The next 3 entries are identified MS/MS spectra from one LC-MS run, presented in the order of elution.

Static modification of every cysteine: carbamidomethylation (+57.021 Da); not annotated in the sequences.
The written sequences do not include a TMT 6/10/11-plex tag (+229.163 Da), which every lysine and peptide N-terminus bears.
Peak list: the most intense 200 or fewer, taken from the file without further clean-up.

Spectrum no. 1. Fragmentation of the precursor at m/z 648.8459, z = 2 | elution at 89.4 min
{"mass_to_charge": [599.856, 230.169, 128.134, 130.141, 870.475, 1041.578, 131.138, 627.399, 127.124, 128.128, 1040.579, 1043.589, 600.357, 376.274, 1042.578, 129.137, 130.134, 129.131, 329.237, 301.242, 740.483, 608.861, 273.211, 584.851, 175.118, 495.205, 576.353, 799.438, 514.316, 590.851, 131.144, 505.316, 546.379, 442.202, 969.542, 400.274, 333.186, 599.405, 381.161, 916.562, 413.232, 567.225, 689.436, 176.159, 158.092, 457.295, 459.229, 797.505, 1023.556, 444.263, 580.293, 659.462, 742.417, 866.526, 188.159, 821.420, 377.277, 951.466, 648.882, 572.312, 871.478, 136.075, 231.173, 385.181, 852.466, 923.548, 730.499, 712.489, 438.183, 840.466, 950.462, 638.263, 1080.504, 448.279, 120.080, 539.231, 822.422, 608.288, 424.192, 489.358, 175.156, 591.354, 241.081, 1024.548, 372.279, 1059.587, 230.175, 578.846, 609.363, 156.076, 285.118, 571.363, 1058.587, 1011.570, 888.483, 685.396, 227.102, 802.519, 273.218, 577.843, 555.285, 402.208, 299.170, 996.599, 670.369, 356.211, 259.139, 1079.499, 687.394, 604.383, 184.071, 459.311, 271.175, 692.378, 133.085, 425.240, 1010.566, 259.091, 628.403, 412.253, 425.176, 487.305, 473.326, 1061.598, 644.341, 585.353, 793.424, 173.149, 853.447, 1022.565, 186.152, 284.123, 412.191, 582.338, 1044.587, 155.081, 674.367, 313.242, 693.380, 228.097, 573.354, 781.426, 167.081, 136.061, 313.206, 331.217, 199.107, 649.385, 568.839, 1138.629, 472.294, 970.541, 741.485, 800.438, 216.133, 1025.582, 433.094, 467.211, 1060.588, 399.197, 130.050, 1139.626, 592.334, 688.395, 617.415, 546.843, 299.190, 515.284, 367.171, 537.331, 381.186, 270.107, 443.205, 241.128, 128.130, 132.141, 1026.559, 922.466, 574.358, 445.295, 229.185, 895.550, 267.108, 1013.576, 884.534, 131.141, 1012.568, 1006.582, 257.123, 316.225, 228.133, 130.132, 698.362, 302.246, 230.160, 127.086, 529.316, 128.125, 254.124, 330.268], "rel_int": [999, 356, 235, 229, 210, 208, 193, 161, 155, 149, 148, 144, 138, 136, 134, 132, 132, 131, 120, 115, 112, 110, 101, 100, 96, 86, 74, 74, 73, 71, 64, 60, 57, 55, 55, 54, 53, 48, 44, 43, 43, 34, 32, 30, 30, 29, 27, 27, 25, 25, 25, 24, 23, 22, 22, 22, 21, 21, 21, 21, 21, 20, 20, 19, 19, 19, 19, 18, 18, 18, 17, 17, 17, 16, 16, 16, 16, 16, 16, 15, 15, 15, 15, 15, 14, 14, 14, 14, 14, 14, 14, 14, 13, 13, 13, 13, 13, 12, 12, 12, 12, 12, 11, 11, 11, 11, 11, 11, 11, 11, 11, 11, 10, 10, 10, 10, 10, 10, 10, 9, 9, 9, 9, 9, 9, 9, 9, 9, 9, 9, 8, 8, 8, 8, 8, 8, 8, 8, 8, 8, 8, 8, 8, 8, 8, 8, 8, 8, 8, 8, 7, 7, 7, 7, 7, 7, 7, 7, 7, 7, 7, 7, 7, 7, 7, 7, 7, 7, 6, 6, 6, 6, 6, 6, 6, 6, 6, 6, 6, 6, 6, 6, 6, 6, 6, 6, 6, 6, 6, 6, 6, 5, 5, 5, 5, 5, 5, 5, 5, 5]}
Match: VAGGLLGS(+79.97)GTR
How sure: very high
Modified residues: phosphorylation on S8; Formula: C49[13C]4H95N15[15N]O19P; Bonds covered: 9 of 10; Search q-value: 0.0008; Source protein: Leucine zipper putative tumor suppressor 2 (LZTS2, Q9BRK4)
Peak annotations: 127.124 reporter ion, 128.125 reporter ion, 128.128 reporter ion, 128.130 reporter ion, 128.134 reporter ion, 129.131 reporter ion, 129.137 reporter ion, 130.132 reporter ion, 130.134 reporter ion, 130.141 reporter ion, 131.138 reporter ion, 131.141 reporter ion, 131.144 reporter ion, 132.141 reporter ion iso1, 158.092 y1-17, 175.118 y1, 228.133 int. GGL, 230.169 cleaved tag, 231.173 cleaved tag iso1, 259.139 y2-17, 299.170 int. AGGL, 301.242 a1, 302.246 a1 iso1, 329.237 b1, 333.186 y3, 372.279 a2, 400.274 b2, 402.208 y4-98, 412.191 y8-17^2, 457.295 b3, 459.229 y5-98, 514.316 b4, 572.312 y6-98, 599.405 a5, 599.856 p-98^2, 600.357 p-98^2 iso1, 627.399 b5, 628.403 b5 iso1, 685.396 y7-98, 712.489 a6, 740.483 b6, 741.485 b6 iso1, 742.417 y8-98, 797.505 b7, 799.438 y9-98, 800.438 y9-98 iso1, 866.526 b8-98, 870.475 y10-98, 871.478 y10-98 iso1, 923.548 b9-98

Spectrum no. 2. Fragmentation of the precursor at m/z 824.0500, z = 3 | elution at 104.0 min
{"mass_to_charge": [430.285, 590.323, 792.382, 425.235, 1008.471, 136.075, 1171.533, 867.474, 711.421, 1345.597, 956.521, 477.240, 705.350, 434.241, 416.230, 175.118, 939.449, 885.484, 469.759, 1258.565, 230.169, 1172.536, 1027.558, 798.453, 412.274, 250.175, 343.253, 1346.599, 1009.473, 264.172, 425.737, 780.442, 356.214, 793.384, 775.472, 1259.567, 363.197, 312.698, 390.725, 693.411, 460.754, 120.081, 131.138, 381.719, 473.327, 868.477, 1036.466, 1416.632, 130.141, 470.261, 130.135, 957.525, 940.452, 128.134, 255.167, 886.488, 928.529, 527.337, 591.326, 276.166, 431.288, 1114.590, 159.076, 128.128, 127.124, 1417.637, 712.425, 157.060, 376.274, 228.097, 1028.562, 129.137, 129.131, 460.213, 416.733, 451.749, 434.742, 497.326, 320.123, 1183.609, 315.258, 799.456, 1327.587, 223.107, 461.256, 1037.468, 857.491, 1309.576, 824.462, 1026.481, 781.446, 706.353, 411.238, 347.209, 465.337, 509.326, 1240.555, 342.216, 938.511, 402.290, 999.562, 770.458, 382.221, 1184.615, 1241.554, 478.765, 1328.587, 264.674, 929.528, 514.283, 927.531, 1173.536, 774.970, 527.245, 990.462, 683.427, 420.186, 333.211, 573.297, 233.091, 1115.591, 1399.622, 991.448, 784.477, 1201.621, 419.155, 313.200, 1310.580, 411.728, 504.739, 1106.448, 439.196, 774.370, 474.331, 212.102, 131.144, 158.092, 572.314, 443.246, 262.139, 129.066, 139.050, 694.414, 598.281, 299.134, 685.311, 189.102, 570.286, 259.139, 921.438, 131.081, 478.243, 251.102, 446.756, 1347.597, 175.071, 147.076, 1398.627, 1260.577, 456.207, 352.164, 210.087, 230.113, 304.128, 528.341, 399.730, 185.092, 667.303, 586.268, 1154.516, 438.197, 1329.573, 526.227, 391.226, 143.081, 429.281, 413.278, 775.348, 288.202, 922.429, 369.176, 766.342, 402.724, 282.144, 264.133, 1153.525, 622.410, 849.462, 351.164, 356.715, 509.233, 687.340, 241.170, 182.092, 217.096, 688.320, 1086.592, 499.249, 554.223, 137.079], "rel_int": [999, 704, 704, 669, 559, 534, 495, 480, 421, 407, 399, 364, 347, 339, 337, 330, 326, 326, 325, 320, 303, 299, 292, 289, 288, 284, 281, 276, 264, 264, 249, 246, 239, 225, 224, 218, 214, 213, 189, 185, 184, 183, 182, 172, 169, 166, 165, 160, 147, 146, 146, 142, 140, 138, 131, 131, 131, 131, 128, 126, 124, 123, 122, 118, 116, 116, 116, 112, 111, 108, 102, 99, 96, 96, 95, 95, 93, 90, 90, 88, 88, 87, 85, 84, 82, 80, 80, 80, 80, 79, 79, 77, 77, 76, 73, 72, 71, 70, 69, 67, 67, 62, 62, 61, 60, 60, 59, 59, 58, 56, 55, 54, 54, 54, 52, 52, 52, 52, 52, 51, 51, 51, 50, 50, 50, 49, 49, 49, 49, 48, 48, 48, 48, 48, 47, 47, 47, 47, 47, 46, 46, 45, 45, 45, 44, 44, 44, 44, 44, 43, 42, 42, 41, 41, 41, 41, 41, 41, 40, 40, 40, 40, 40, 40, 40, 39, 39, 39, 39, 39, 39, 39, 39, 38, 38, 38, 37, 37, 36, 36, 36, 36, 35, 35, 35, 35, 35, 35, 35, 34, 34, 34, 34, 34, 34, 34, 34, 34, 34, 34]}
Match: LSPPSSSAASSYS(+79.97)FSDLNSTR
How sure: very high
Modified residues: phosphorylation on S13; Formula: C99[13C]4H162N26[15N]O41P; Bonds covered: 19 of 20; Source protein: Emerin (EMD, P50402)
Peak annotations: 120.081 imm. F, 127.124 reporter ion, 128.128 reporter ion, 128.134 reporter ion, 129.131 reporter ion, 129.137 reporter ion, 130.135 reporter ion, 130.141 reporter ion, 131.081 int. SA-28, 131.138 reporter ion, 131.144 reporter ion, 136.075 imm. Y, 137.079 imm. Y iso1, 143.081 int. AA, 147.076 int. SS-28, 157.060 int. SS-18, 158.092 y1-17, 159.076 int. SA, 175.071 int. SS, 175.118 y1, 185.092 int. SP, 212.102 int. SAA-18, 223.107 int. SY-28, 230.113 int. SAA, 230.169 cleaved tag, 233.091 int. SY-18, 251.102 int. SY, 259.139 y2-17, 264.133 int. SPP-18, 276.166 y2, 282.144 int. SPP, 315.258 a1, 343.253 b1, 363.197 y3, 369.176 int. SPPS, 402.290 a2, 412.274 b2-18, 413.278 b2-18 iso1, 430.285 b2, 431.288 b2 iso1, 456.207 int. PPSSS, 460.213 y4-17, 477.240 y4, 478.243 y4 iso1, 504.739 y9-98^2, 509.326 b3-18, 527.245 int. PPSSSA, 527.337 b3, 528.341 b3 iso1, 572.314 y5-18, 573.297 y5-17, 586.268 y10-98^2, 590.323 y5, 591.326 y5 iso1, 683.427 a5, 687.340 y6-18, 688.320 y6-17, 693.411 b5-18, 694.414 b5-18 iso1, 705.350 y6, 706.353 y6 iso1, 711.421 b5, 712.425 b5 iso1, 770.458 a6, 774.370 y7-18, 775.348 y7-17, 780.442 b6-18, 781.446 b6-18 iso1, 792.382 y7, 793.384 y7 iso1, 798.453 b6, 799.456 b6 iso1, 857.491 a7, 867.474 b7-18, 868.477 b7-18 iso1, 885.484 b7, 886.488 b7 iso1, 921.438 y8-18, 922.429 y8-17, 928.529 a8, 929.528 a8 iso1, 938.511 b8-18, 939.449 y8, 940.452 y8 iso1, 956.521 b8, 957.525 b8 iso1, 999.562 a9, 1008.471 y9-98, 1009.473 y9-98 iso1, 1027.558 b9, 1028.562 b9 iso1, 1086.592 a10, 1106.448 y9, 1114.590 b10, 1115.591 b10 iso1, 1171.533 y10-98, 1172.536 y10-98 iso1, 1173.536 y10-98 iso2, 1183.609 b11-18, 1184.615 b11-18 iso1, 1201.621 b11, 1258.565 y11-98, 1259.567 y11-98 iso1, 1260.577 y11-98 iso2, 1345.597 y12-98, 1346.599 y12-98 iso1, 1347.597 y12-98 iso2, 1416.632 y13-98, 1417.637 y13-98 iso1

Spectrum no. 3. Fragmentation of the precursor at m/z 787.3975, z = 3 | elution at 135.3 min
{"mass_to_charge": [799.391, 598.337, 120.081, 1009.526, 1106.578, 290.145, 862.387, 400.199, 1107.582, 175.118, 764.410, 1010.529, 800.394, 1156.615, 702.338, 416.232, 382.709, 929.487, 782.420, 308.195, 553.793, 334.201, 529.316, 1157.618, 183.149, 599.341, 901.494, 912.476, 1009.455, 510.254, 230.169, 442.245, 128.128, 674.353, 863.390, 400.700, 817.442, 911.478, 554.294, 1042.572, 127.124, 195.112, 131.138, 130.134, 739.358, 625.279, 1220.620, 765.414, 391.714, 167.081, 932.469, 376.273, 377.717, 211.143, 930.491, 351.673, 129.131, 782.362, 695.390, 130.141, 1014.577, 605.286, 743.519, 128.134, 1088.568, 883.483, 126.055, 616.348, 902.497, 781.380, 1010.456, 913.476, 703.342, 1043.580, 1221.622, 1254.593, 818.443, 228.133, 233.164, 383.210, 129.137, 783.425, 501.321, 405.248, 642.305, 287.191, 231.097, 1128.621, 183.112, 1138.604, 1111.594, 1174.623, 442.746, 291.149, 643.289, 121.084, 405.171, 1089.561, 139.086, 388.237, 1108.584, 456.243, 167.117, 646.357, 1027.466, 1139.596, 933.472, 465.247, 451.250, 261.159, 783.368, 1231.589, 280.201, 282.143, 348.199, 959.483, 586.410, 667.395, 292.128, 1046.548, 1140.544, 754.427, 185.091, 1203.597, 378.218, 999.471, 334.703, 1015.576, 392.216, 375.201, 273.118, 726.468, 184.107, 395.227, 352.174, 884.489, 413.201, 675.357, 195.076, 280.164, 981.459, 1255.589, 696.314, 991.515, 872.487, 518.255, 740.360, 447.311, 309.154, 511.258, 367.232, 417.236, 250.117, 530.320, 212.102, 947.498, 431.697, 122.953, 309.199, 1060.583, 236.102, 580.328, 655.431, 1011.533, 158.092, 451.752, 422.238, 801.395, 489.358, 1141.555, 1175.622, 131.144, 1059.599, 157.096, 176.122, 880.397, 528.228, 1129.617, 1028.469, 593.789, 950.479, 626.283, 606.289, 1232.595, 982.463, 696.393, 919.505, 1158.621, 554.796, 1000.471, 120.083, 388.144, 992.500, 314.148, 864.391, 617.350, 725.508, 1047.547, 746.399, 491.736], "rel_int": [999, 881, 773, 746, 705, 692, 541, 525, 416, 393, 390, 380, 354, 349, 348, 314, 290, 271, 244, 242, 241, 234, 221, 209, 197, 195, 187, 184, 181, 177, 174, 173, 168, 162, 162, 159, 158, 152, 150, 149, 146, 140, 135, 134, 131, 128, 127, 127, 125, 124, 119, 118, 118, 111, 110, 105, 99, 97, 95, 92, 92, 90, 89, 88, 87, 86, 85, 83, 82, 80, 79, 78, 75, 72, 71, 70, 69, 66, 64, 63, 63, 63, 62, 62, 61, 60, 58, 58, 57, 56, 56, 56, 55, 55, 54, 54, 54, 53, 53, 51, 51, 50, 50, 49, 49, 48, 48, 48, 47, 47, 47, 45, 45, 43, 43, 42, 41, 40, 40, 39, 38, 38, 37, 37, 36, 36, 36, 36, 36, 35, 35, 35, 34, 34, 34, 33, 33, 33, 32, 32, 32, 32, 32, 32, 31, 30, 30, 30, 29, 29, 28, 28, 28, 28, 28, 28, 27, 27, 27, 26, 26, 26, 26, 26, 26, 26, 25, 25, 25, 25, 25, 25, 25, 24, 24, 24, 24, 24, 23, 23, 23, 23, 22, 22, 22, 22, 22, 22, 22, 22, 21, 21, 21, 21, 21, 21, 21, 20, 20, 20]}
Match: GELS(+79.97)PSFLNPPLPPSIDDR
How sure: very high
Modified residues: phosphorylation on S4; Formula: C100[13C]4H164N24[15N]O35P; Bonds covered: 17 of 18; Source protein: Microtubule-associated protein 1A (MAP1A, P78559)
Peak annotations: 120.081 imm. F, 121.084 imm. F iso1, 127.124 reporter ion, 128.128 reporter ion, 128.134 reporter ion, 129.131 reporter ion, 129.137 reporter ion, 130.134 reporter ion, 130.141 reporter ion, 131.138 reporter ion, 131.144 reporter ion, 157.096 int. PS-28, 158.092 y1-17, 167.081 int. PS-18, 167.117 int. PP-28, 175.118 y1, 176.122 y1 iso1, 183.149 int. PL-28, 184.107 int. NP-28, 185.091 int. PS, 195.112 int. PP, 211.143 int. PL, 212.102 int. NP, 228.133 int. LN, 230.169 cleaved tag, 233.164 int. FL-28, 261.159 int. FL, 273.118 y2-17, 282.143 int. PPS, 287.191 b1, 290.145 y2, 291.149 y2 iso1, 308.195 int. PPL, 309.154 int. NPP, 309.199 int. PPL iso1, 351.673 y6^2, 352.174 y6^2 iso1, 375.201 int. FLN, 388.144 y3-17, 388.237 a2, 395.227 int. LPPS, 400.199 y7^2, 400.700 y7^2 iso1, 405.171 y3, 405.248 int. PPLP, 413.201 int. PSID, 416.232 b2, 417.236 b2 iso1, 422.238 int. LNPP, 501.321 a3, 510.254 int. PPSID, 511.258 int. PPSID iso1, 518.255 y4, 528.228 int. PSIDD, 529.316 b3, 530.320 b3 iso1, 553.793 y10^2, 554.294 y10^2 iso1, 554.796 y10^2 iso2, 598.337 b4-98, 599.341 b4-98 iso1, 605.286 y5, 606.289 y5 iso1, 625.279 int. PPSIDD, 626.283 int. PPSIDD iso1, 695.390 b5-98, 696.314 b4, 696.393 b5-98 iso1, 702.338 y6, 703.342 y6 iso1, 782.362 y7-17, 782.420 b6-98, 783.368 y7-17 iso1, 783.425 b6-98 iso1, 799.391 y7, 800.394 y7 iso1, 801.395 y7 iso2, 862.387 b6-18, 863.390 b6-18 iso1, 864.391 b6-18 iso2, 880.397 b6, 912.476 y8, 913.476 y8 iso1, 929.487 b7-98, 930.491 b7-98 iso1, 991.515 y9-18, 992.500 y9-17, 999.471 a7, 1000.471 a7 iso1, 1009.455 b7-18, 1009.526 y9, 1010.456 b7-18 iso1, 1010.529 y9 iso1, 1011.533 y9 iso2, 1027.466 b7, 1028.469 b7 iso1, 1042.572 b8-98, 1043.580 b8-98 iso1, 1088.568 y10-18, 1106.578 y10, 1107.582 y10 iso1, 1108.584 y10 iso2, 1140.544 b8, 1141.555 b8 iso1, 1156.615 b9-98, 1157.618 b9-98 iso1, 1158.621 b9-98 iso2, 1203.597 y11-17, 1220.620 y11, 1221.622 y11 iso1, 1254.593 b9, 1255.589 b9 iso1

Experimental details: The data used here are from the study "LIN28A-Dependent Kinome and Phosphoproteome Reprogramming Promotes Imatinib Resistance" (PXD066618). Species of origin: Homo sapiens. The study compares the proteome and phosphoproteome of the K562 chronic myeloid leukemia cell line with an imatinib-resistant derivative (ImR), cultured with or without imatinib, to find mediators of tyrosine kinase inhibitor resistance. Further TMT plexes compare ImR cells with LIN28A shRNA knockdown against scrambled control, and K562 cells overexpressing LIN28A against empty vector. Each run is a high-pH fraction of one multiplexed TMT-11plex pool, so conditions are mixed within each run. Experimental condition: material: cells; medium: IMDM with GlutaMAX and 10% fetal bovine serum; extract: pSer/pThr phosphopeptides (Ti4+-IMAC). The sample was digested using trypsin. Acquisition details: instrument Q Exactive Plus, fragmentation HCD.